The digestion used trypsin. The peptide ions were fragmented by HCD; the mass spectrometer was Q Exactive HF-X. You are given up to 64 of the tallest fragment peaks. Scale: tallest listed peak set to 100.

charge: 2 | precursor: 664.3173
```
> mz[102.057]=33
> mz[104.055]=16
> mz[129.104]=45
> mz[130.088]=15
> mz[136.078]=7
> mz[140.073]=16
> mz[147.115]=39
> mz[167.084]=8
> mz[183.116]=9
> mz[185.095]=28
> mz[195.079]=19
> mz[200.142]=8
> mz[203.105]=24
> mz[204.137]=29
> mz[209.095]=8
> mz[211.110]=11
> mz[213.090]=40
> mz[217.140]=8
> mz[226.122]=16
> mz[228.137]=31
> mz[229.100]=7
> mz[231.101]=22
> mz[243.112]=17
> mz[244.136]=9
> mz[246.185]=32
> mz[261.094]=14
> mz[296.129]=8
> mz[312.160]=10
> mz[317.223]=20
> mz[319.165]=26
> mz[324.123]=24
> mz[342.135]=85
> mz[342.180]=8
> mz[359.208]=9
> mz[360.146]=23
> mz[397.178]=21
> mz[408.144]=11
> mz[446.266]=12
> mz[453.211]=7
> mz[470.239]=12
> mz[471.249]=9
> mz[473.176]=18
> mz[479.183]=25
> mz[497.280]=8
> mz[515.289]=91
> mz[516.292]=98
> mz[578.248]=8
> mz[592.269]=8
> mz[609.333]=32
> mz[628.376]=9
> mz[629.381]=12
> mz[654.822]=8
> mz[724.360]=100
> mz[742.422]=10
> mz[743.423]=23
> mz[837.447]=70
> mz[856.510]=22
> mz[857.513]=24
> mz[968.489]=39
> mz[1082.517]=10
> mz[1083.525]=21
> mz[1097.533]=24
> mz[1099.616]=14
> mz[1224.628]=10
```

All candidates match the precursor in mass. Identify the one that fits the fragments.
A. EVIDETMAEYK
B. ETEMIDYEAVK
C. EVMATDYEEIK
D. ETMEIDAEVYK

B: ETEMIDYEAVK. For the b and y ions, the match counts are 1 for A, 11 for B, 1 for C and 6 for D.

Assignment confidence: 99%
Assignments: {"102.057": "a1", "104.055": "immonium M", "129.104": "y1-H2O", "130.088": "y1-NH3", "136.078": "immonium Y", "147.115": "y1", "203.105": "a2", "213.090": "b2-H2O", "231.101": "b2", "246.185": "y2", "261.094": "int EM", "317.223": "y3", "342.135": "b3-H2O", "360.146": "b3", "408.144": "int DYE", "446.266": "y4", "473.176": "b4-H2O", "479.183": "int DYEA", "609.333": "y5", "724.360": "y6", "837.447": "y7", "968.489": "y8", "1097.533": "y9"}
Apparently also in the isolation window: LNNQLNIPVDGK (2+), giving y2 204.137, b2 228.137, y3 319.165, b3 342.180, b4 470.239, y5 515.289, y6 628.376, y7 742.422